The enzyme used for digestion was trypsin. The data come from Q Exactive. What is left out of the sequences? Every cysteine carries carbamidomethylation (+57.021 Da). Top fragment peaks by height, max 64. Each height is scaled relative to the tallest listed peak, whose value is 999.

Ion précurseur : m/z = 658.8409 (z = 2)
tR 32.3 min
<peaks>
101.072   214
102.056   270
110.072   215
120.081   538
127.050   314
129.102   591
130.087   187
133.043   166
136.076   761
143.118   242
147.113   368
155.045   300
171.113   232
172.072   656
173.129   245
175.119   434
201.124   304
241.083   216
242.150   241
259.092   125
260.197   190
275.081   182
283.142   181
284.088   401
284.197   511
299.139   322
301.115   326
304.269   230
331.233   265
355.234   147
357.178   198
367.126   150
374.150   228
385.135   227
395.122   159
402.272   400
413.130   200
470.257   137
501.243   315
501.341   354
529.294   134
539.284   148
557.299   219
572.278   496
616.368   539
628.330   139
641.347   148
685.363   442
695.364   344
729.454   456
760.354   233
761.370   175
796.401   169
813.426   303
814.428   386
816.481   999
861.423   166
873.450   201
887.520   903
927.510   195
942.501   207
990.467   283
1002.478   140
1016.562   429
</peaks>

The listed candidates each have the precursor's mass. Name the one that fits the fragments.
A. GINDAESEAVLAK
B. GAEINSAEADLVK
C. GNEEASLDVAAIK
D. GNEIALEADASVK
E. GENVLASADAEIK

Best fit: C

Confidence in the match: confident, 99%
Peak annotations:
102.056 → immonium E
129.102 → y1-H2O
130.087 → y1-NH3
147.113 → y1
155.045 → b2-NH3
172.072 → b2
242.150 → int VAA
260.197 → y2
284.088 → b3-NH3
301.115 → b3
331.233 → y3
355.234 → int VAAI
357.178 → int DVAA
402.272 → y4
413.130 → b4-NH3
501.341 → y5
616.368 → y6
729.454 → y7
816.481 → y8
887.520 → y9
1016.562 → y10